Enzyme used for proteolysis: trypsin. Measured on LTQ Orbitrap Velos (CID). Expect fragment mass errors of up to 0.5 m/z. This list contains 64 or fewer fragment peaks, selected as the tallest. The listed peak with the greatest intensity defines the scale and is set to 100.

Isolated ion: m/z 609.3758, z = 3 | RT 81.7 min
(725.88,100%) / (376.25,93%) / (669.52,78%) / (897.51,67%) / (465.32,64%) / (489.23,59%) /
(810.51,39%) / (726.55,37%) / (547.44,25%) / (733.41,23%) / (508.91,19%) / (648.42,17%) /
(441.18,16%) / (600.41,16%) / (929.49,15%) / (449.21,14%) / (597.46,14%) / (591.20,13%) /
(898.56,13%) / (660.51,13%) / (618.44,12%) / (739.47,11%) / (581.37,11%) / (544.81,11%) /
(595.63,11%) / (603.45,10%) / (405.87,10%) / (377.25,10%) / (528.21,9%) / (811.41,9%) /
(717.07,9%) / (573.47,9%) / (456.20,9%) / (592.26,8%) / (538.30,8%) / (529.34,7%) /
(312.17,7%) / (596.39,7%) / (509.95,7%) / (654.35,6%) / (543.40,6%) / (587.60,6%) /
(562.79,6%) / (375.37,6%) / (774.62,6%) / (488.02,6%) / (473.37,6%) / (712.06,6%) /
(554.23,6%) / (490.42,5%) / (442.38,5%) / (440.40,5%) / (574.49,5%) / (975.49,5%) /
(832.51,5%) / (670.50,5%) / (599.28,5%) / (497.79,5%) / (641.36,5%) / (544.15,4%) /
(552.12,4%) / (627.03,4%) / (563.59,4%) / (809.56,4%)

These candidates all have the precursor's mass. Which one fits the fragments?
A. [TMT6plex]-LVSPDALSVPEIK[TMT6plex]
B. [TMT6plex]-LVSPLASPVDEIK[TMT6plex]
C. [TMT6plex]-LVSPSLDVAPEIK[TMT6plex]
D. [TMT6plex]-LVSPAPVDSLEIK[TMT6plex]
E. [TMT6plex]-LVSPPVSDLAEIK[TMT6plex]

B. Matched b and y fragment ions: 7 for A, 15 for B, 6 for C, 6 for D and 7 for E.

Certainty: secure, 99%
Interpreted peaks:
- y1, 376.25
- y1 isotope, 377.25
- b6^2+, 405.87
- b7^2+, 449.21
- y6^2+, 465.32
- y2, 489.23
- y2 isotope, 490.42
- b8^2+, 497.79
- y7^2+, 508.91
- y8^2+, 544.81
- b9^2+, 547.44
- y3-18, 600.41
- precursor-18^3+, 603.45
- y3, 618.44
- b11-18^2+, 660.51
- b11^2+, 669.52
- b12-18^2+, 717.07
- b12^2+, 725.88
- y4, 733.41
- b5, 739.47
- b6, 810.51
- b6 isotope, 811.41
- y5, 832.51
- b7, 897.51
- b7 isotope, 898.56
- y6, 929.49